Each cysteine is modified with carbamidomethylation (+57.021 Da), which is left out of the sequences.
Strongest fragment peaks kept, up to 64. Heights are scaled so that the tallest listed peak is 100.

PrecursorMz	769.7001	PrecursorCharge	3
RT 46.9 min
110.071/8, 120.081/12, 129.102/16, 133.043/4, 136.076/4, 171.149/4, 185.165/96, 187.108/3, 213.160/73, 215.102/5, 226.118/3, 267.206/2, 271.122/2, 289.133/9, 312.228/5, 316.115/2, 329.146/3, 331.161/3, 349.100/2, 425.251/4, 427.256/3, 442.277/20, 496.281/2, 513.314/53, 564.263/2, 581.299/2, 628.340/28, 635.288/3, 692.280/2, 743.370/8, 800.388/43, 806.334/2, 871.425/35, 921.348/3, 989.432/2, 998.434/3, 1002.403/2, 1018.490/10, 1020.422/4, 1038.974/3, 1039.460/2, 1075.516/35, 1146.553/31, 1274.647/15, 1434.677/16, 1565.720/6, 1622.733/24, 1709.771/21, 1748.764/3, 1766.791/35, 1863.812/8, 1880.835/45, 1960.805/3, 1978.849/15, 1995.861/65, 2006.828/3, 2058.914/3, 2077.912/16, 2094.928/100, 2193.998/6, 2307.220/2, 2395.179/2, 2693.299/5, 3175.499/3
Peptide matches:
* LVVDNGSGMCKAGFAGDDAPRAV: almost certain, 99%
PTMs: only the fixed ones | Molecular formula: C96H155N29O33S2 | Calculated monoisotopic mass: 2306.0784 Da | Precursor mass error: +0.1 ppm | Backbone bonds with an ion: 19 of 22 | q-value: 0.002 | Protein's organism: Mus musculus | Order not shown by the fragments: P20-V23
Marked peaks: 120.081 immonium F, 133.043 immonium C(cam), 185.165 a2, 187.108 int VD-CO, 213.160 b2, 215.102 int VD, 289.133 int CK, 312.228 b3, 329.146 int VDN, 349.100 int GMC, 425.251 y4-NH3, 427.256 b4, 442.277 y4, 513.314 y5, 628.340 y6, 743.370 y7, 800.388 y8, 871.425 y9, 989.432 y20-H2O++, 998.434 y20++, 1018.490 y10, 1039.460 y21-NH3++, 1075.516 y11, 1146.553 y12, 1274.647 y13, 1434.677 y14, 1565.720 y15, 1622.733 y16, 1709.771 y17, 1766.791 y18, 1863.812 y19-NH3, 1880.835 y19, 1978.849 y20-NH3, 1995.861 y20, 2077.912 y21-NH3, 2094.928 y21, 2193.998 y22

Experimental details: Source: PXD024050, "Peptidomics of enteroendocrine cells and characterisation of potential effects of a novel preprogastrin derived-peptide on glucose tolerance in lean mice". Origin (species): Mus musculus. Data were acquired on peptides that had not been treated with a protease. The instrument used was Q Exactive.